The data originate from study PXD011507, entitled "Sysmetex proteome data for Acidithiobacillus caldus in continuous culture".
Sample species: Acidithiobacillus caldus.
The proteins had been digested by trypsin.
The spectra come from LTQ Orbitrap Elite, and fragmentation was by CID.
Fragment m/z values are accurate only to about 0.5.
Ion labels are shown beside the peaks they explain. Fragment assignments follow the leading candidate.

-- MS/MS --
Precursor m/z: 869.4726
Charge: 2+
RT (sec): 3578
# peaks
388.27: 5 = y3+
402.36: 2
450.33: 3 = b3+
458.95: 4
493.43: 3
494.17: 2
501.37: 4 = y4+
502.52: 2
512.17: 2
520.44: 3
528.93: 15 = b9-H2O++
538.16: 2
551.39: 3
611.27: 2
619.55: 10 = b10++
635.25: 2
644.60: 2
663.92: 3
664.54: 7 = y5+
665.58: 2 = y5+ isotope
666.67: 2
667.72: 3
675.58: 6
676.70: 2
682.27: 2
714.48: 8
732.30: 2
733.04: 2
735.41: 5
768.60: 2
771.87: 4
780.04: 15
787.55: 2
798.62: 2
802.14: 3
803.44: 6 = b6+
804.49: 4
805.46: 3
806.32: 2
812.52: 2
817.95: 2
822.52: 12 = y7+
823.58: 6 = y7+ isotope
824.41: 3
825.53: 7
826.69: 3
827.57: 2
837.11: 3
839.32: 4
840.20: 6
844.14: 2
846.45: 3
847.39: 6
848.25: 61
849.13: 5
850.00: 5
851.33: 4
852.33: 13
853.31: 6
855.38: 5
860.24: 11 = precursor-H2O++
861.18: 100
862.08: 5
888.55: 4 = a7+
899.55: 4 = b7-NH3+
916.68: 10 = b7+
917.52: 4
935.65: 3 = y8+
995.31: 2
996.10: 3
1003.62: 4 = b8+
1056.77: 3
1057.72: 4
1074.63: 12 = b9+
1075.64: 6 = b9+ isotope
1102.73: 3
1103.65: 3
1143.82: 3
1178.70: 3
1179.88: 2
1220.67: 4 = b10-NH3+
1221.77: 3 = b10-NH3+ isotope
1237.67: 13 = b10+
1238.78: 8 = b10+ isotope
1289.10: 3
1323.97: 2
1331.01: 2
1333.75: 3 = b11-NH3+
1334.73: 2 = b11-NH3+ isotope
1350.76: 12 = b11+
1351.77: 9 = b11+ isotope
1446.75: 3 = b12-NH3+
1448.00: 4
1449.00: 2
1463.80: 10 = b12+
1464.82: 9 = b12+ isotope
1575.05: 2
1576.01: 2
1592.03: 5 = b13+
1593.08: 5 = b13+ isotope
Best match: (carb)-RYSPQQISAYILQK
Confidence in the match: likely, 70%
Precursor neutral mass: 1736.931 Da